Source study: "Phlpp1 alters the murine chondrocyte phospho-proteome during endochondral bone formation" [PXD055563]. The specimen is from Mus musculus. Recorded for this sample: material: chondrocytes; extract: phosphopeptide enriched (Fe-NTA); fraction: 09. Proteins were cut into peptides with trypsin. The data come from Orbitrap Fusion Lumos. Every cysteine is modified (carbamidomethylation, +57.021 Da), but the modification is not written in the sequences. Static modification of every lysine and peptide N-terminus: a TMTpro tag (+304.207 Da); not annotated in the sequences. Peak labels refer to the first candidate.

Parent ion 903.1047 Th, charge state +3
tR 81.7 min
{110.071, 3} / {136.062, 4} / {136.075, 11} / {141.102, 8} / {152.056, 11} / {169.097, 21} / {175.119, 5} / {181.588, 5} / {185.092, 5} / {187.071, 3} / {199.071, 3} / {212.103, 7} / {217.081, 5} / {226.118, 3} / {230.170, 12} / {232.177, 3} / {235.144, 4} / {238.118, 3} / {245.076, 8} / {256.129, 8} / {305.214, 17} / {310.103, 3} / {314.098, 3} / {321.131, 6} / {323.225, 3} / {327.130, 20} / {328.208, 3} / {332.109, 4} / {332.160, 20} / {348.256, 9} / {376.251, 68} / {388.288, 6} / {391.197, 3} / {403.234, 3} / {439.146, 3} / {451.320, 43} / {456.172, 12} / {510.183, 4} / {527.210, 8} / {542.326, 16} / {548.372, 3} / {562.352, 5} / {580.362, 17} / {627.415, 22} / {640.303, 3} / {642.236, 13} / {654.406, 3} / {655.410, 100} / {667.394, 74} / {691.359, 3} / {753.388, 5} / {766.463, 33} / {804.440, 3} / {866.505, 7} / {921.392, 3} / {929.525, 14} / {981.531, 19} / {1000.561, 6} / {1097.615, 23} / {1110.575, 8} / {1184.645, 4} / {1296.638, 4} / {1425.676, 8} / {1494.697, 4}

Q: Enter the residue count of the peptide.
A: Residue count: 19.

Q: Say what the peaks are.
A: 451.320 y(1) +K, 580.362 y(2) +E, 667.394 y(3) +S, 766.463 y(4) +V, 929.525 y(5) +Y, 1000.561 y(6) +A, 1097.615 y(7) +P, 1184.645 y(8) +S, 376.251 b(1) +A, 640.303 b(3) +PS[Phospho], 753.388 b(4) +L, 562.352 y(2)-H2O, 542.326 b(3)-H3PO4, 655.410 b(4)-H3PO4, 866.505 b(6)-H3PO4, 981.531 b(7)-H3PO4, 1110.575 b(8)-H3PO4, 1296.638 b(10)-H3PO4, 1425.676 b(11)-H3PO4, 348.256 a(1), 141.102 internal PA-CO, 169.097 internal PA, 185.092 internal SP, 187.071 internal AD, 199.071 internal ES-H2O, 212.103 internal PN, 217.081 internal ES, 238.118 internal SPA-H2O, 245.076 internal DE, 256.129 internal SPA, 314.098 internal DES-H2O, 327.130 internal PND, 332.109 internal DES, 332.160 internal PAY, 456.172 internal PNDE, 527.210 internal PNDEA, 642.236 internal PNDEAD, 136.075 imm Y, 305.214 whole tag

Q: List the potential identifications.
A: APS[Phospho]LPNDEADESPAYVSEK (confidence 0.99)

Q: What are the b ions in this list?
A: b1, b3 and b4.